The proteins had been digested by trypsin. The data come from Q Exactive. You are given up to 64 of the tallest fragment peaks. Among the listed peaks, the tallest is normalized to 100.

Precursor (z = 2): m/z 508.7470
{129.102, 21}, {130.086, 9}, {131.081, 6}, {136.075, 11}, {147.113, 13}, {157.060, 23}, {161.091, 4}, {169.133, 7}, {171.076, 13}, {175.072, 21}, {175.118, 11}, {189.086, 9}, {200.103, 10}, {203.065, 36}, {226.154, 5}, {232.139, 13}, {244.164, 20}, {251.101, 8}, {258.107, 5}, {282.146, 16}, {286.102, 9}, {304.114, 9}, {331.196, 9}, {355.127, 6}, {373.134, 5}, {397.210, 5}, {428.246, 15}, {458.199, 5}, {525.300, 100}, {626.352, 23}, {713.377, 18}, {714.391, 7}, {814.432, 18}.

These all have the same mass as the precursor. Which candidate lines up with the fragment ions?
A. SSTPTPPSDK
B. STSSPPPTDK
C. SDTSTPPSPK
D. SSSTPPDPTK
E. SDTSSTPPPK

C = SDTSTPPSPK. Matched b and y ions by option: 2 for A, 2 for B, 10 for C, 2 for D and 7 for E.

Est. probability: 99%
Labelled peaks:
147.113 → y1
244.164 → y2
331.196 → y3
428.246 → y4
525.300 → y5
626.352 → y6
713.377 → y7
814.432 → y8
203.065 → b2
304.114 → b3
129.102 → y1-H2O
130.086 → y1-NH3
226.154 → y2-H2O
286.102 → b3-H2O
373.134 → b4-H2O
175.072 → a2
161.091 → internal TS-CO
171.076 → internal TS-H2O
189.086 → internal TS
282.146 → internal PPS